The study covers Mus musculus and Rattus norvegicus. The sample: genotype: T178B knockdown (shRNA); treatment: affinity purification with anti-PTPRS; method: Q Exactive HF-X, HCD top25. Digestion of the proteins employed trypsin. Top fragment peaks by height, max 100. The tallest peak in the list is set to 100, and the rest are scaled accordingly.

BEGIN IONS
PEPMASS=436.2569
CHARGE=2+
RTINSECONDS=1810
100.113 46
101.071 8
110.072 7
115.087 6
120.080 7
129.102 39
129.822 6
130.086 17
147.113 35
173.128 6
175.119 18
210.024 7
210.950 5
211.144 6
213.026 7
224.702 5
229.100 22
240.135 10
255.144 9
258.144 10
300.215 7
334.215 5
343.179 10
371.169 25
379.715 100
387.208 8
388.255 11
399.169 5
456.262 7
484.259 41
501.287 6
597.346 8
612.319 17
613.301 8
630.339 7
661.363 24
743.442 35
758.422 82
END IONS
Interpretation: IPC(cam)LLQK - 99%
Modifications: carbamidomethylation on C3; Elemental formula: C39H70N10O10S; Theoretical neutral mass: 870.4997 Da; Intensity explained: 62%; Bond coverage: 5 of 6; Protein match: Similar to LRRGT00152 (Predicted) (RGD1560705_predicted, A6HU16); Residues: 2-8; Measured neutral mass: 870.499 Da
Labelled peaks:
379.715 → y6 2+
758.422 → y6
484.259 → b4
129.102 → y1-H2O
147.113 → y1
661.363 → y5
130.086 → y1-NH3
612.319 → int(PC(cam)LLQ)
388.255 → y3
343.179 → a3
258.144 → y2-NH3
387.208 → int(C(cam)LL)
101.071 → imm(Q)
597.346 → b5
456.262 → a4
211.144 → b2